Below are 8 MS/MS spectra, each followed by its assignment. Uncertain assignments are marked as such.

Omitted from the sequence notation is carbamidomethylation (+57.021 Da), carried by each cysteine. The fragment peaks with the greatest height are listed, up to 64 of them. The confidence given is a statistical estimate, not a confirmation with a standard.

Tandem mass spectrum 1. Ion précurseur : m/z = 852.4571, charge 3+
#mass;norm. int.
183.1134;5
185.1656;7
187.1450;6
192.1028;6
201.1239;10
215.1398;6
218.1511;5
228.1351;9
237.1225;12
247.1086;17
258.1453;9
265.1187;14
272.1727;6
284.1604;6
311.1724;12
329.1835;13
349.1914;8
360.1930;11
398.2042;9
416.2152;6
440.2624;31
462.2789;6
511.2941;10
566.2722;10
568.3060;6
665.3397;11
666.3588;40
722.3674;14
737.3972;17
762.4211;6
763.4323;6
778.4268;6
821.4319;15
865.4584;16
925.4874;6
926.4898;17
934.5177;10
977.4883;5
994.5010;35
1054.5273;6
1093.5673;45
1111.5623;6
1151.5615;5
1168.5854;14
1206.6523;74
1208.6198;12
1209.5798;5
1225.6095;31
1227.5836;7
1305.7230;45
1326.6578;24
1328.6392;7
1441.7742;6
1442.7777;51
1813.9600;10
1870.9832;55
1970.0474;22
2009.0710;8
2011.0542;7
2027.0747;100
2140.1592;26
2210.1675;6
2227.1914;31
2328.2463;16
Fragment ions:
internal-VT-H2O 183.1134
internal-VT 201.1239
b(3) 228.1351
internal-GVT 258.1453
y(2) 272.1727
b(4)-H2O 311.1724
b(4) 329.1835
y(7)-H2O²⁺ 360.1930
b(5)-H2O 398.2042
b(5) 416.2152
y(4) 440.2624
b(6)-H2O 511.2941
b(7)-H2O 568.3060
y(6) 666.3588
y(7) 737.3972
y(14)-H2O²⁺ 762.4211
y(8) 865.4584
y(9) 994.5010
y(10) 1093.5673
y(11) 1206.6523
y(12) 1305.7230
y(13) 1442.7777
y(17) 1813.9600
y(18) 1870.9832
y(19) 1970.0474
y(20)-H2O 2009.0710
y(20) 2027.0747
y(21) 2140.1592
y(22)-NH3 2210.1675
y(22) 2227.1914
y(23) 2328.2463
Proposed sequence: AGVTSLGVGGTNVHVIVEQAPEPAPR - 99%
Modified residues: none
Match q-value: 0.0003
Observed mass: 2554.349 Da
Stretches of unproven order: A1-V3, G10-V13, P21-E22, P23-A24, P25-R26

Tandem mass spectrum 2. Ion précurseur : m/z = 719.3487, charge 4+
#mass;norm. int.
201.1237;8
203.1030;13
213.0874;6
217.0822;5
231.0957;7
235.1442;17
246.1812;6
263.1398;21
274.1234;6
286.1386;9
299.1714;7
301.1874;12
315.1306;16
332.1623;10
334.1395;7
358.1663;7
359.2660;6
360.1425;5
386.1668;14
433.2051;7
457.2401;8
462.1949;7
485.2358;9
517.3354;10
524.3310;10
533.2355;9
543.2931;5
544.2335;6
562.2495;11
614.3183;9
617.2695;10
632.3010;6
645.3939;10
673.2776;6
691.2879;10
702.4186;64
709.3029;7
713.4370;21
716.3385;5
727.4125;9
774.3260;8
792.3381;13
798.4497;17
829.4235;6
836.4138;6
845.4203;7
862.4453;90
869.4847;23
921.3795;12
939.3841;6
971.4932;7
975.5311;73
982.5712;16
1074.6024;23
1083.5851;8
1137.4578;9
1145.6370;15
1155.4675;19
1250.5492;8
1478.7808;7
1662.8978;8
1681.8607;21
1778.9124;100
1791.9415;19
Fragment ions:
b(2) 203.1030
internal-TE-H2O 213.0874
internal-TD 217.0822
internal-TE 231.0957
y(2) 246.1812
internal-LC 274.1234
internal-QAV 299.1714
internal-GEQ 315.1306
b(3)-H2O 332.1623
internal-FGE 334.1395
y(3) 359.2660
internal-TEE 360.1425
internal-GEQA 386.1668
b(4)-H2O 433.2051
y(5) 517.3354
b(5)-H2O 562.2495
y(7) 645.3939
b(6)-H2O 691.2879
y(8) 702.4186
b(6) 709.3029
b(7)-H2O 792.3381
y(9)-NH3 845.4203
y(9) 862.4453
b(8)-H2O 921.3795
y(10) 975.5311
y(11) 1074.6024
b(10)-H2O 1137.4578
y(12) 1145.6370
b(10) 1155.4675
b(11)-H2O 1250.5492
Proposed sequence: TTFTEETETDLFGEQAVLCGGASALVK - 99%
Modified residues: only the fixed ones
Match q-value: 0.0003
Observed mass: 2873.366 Da
Stretches of unproven order: F3-E6, T7-D10, L11-Q15, G21-A22, S23-A24, V26-K27

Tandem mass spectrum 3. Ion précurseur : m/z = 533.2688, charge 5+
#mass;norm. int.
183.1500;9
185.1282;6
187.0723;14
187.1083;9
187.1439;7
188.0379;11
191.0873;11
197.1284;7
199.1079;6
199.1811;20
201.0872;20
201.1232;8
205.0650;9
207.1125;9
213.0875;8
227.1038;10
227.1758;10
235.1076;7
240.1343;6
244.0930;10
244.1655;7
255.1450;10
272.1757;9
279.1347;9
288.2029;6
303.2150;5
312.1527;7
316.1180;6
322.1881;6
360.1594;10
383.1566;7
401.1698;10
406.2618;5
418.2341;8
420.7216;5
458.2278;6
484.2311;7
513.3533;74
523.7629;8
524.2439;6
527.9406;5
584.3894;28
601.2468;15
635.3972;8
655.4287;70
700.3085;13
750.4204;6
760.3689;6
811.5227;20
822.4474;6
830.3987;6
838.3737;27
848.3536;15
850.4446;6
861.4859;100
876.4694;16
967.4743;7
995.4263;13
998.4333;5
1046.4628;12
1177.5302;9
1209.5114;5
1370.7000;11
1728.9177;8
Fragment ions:
b(2) 201.0872
internal-AAP 240.1343
y(2) 303.2150
internal-EGVD 401.1698
y(8)²⁺ 406.2618
y(4) 513.3533
y(5) 584.3894
b(6) 601.2468
y(6) 655.4287
b(7) 700.3085
y(8) 811.5227
y(16) 1728.9177
Proposed sequence: AEEGVDVYAFTHNETSTGVAAPIKR - 90%
Modified residues: none
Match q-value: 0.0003
Observed mass: 2661.308 Da
Stretches of unproven order: A1-E2, E3-D6, Y8-A9, F10-T17, G18-V19, P22-I23, K24-R25

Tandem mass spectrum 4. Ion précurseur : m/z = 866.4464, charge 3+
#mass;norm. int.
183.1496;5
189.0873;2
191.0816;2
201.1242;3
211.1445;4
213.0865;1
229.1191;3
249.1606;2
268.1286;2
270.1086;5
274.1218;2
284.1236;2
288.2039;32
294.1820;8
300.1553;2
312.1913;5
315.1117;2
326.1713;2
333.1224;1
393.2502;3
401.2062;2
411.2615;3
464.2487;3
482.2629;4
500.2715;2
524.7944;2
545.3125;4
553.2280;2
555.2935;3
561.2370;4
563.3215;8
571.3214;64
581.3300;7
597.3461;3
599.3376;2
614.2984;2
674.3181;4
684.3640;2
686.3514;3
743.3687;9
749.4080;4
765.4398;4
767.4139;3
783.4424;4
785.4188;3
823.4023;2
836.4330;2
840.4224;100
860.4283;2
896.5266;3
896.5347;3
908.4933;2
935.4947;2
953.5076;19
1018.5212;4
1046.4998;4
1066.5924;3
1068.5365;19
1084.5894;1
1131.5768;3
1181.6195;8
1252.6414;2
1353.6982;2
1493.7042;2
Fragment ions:
internal-PL-CO 183.1496
b(2) 189.0873
internal-TV 201.1242
internal-PL 211.1445
internal-DP 213.0865
internal-LD 229.1191
b(3)-H2O 268.1286
internal-PGD 270.1086
internal-LC 274.1218
internal-DPA 284.1236
y(2) 288.2039
internal-TPL-H2O 294.1820
internal-ALD 300.1553
internal-TPL 312.1913
internal-CTA-H2O 315.1117
internal-DLP 326.1713
internal-CTA 333.1224
internal-TALD 401.2062
internal-PLTV 411.2615
b(5)-H2O 482.2629
b(5) 500.2715
internal-PGDPAD 553.2280
y(5) 571.3214
b(6)-H2O 581.3300
b(6) 599.3376
y(6) 686.3514
y(7) 743.3687
b(7)-H2O 767.4139
b(7) 785.4188
y(8)-NH3 823.4023
y(8) 840.4224
y(9)-H2O 935.4947
y(9) 953.5076
b(10)-H2O 1066.5924
y(10) 1068.5365
y(11) 1181.6195
y(13) 1353.6982
Proposed sequence: STPLTVWSVLCTALDLPGDPADLR - 99%
Modified residues: only the fixed ones
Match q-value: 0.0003
Observed mass: 2596.317 Da
Stretches of unproven order: S1-T2, P3-T5, S8-C11, T12-A13, P20-D22, L23-R24

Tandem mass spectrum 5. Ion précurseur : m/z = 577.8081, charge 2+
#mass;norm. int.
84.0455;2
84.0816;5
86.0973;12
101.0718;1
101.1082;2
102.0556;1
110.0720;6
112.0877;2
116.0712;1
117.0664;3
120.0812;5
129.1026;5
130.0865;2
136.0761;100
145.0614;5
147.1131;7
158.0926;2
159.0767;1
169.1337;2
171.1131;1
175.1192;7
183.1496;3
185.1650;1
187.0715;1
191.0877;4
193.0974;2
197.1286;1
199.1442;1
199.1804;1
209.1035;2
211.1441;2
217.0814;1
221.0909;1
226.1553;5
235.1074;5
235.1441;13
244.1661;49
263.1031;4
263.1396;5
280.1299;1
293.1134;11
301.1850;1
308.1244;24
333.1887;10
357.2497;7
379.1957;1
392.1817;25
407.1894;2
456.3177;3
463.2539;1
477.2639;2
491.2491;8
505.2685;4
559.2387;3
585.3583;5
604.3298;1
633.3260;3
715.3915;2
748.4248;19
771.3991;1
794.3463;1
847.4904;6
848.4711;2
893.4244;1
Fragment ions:
imm E-H2O 84.0455
imm K-NH3 84.0816
imm L/I 86.0973
imm K 101.1082
imm E 102.0556
a(2) 117.0664
y(1)-H2O 129.1026
y(1)-NH3 130.0865
imm Y 136.0761
b(2) 145.0614
y(1) 147.1131
internal-IP-CO 183.1496
internal-GY-CO 193.0974
internal-IP 211.1441
internal-GY 221.0909
y(2)-H2O 226.1553
internal-YV-CO 235.1441
y(2) 244.1661
internal-YV 263.1396
a(3) 280.1299
internal-YE 293.1134
b(3) 308.1244
y(3) 357.2497
a(4) 379.1957
internal-VYE 392.1817
b(4) 407.1894
y(4) 456.3177
internal-VYEV 491.2491
internal-YEVI 505.2685
y(5) 585.3583
y(6) 748.4248
y(7) 847.4904
Proposed sequence: SGYVYEVIPK - 99%
Modified residues: none
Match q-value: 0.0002
Observed mass: 1153.602 Da
Stretches of unproven order: S1-G2

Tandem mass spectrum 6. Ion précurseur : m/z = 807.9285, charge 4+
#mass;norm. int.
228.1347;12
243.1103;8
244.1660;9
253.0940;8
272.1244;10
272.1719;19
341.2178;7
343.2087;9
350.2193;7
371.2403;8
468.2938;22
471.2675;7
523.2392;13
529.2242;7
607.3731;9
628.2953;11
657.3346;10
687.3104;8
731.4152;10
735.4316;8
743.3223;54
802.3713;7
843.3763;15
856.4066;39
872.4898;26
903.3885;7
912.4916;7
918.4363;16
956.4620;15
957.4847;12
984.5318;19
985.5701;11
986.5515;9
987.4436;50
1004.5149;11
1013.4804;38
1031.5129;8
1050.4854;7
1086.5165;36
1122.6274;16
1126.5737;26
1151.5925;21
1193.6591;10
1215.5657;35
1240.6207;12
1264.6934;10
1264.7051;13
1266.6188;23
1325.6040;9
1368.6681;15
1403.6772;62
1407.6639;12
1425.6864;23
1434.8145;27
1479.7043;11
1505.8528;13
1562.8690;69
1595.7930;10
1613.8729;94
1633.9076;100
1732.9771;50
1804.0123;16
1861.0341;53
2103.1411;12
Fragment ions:
internal-NI 228.1347
internal-NQ 243.1103
y(2) 272.1719
y(3) 371.2403
y(5) 607.3731
y(6) 735.4316
b(9) 843.3763
y(7) 872.4898
b(10) 956.4620
y(8) 985.5701
b(11) 1013.4804
y(9) 1122.6274
b(12) 1126.5737
y(10) 1193.6591
b(13) 1240.6207
y(11) 1264.7051
b(14) 1368.6681
b(15)-H2O 1407.6639
b(15) 1425.6864
y(13) 1434.8145
b(16)-NH3 1479.7043
y(14) 1505.8528
y(15) 1562.8690
b(17) 1595.7930
y(16) 1633.9076
y(17) 1732.9771
y(18) 1804.0123
y(19) 1861.0341
y(21) 2103.1411
Proposed sequence: TASGAHGFNIGLNQGAVAGAGIAAHLHQHVVPR - 99%
Modified residues: none
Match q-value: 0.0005
Observed mass: 3227.685 Da
Stretches of unproven order: T1-N9, G21-I22, H29-V30, P32-R33

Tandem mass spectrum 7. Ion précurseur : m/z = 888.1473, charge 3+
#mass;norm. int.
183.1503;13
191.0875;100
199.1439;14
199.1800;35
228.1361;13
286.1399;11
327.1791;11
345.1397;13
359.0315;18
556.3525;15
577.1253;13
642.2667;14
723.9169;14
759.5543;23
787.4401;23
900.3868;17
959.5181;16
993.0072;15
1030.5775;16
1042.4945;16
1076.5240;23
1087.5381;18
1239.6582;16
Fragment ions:
y(6) 787.4401
y(8) 959.5181
y(9) 1030.5775
y(23)²⁺ 1239.6582
Proposed sequence: AIPGLNIVRPADANETATAWAEILR - 60%
Observed mass: 2661.420 Da

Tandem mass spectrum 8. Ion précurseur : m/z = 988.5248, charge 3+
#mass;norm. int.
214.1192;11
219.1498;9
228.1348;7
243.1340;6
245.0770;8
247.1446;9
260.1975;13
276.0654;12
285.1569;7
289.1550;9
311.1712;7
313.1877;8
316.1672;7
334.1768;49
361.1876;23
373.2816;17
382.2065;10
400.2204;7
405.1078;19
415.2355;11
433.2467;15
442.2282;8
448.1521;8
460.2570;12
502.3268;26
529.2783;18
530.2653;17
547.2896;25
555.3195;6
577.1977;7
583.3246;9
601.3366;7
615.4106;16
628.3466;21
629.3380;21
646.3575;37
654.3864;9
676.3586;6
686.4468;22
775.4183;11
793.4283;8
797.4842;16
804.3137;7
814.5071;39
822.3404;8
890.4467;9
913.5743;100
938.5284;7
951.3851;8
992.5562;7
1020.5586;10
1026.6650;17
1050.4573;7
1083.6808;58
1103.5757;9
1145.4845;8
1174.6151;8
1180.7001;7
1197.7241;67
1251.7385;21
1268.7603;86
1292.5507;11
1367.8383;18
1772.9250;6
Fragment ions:
internal-VN 214.1192
internal-VF-CO 219.1498
internal-VQ 228.1348
internal-LE 243.1340
internal-DE 245.0770
internal-VF 247.1446
y(2) 260.1975
internal-CD 276.0654
internal-VAN 285.1569
internal-VNV 313.1877
b(3)-H2O 316.1672
b(3) 334.1768
internal-FVN 361.1876
y(3) 373.2816
internal-CDE 405.1078
b(4)-H2O 415.2355
b(4) 433.2467
internal-QALE 442.2282
internal-TACD 448.1521
internal-VFVN 460.2570
y(4) 502.3268
b(5)-H2O 529.2783
b(5)-NH3 530.2653
b(5) 547.2896
y(5) 615.4106
b(6)-H2O 628.3466
b(6)-NH3 629.3380
b(6) 646.3575
y(6) 686.4468
b(7)-H2O 775.4183
b(7) 793.4283
y(7)-NH3 797.4842
y(7) 814.5071
b(9)-NH3 890.4467
y(8) 913.5743
a(10) 992.5562
b(10) 1020.5586
y(9) 1026.6650
y(10) 1083.6808
y(11)-NH3 1180.7001
y(11) 1197.7241
y(12)-NH3 1251.7385
y(12) 1268.7603
y(13) 1367.8383
Proposed sequence: SVFVNVFGGITACDEVANGIVQALELLK - 99%
Modified residues: only the fixed ones
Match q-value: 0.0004
Observed mass: 2962.553 Da
Stretches of unproven order: S1-F3, G8-I10, T11-E15, L27-K28

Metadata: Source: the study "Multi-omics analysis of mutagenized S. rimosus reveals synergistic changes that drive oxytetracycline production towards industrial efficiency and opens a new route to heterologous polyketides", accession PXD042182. The sample originates from Streptomyces rimosus subsp. rimosus. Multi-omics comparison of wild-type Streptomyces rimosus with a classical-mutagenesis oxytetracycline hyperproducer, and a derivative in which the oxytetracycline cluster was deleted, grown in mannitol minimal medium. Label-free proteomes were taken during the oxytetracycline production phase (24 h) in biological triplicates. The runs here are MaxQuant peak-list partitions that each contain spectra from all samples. Protein digestion was performed with trypsin. MS/MS acquired on Q Exactive HF. Processing: isotope clusters collapsed and converted to charge 1; other peaks left as measured.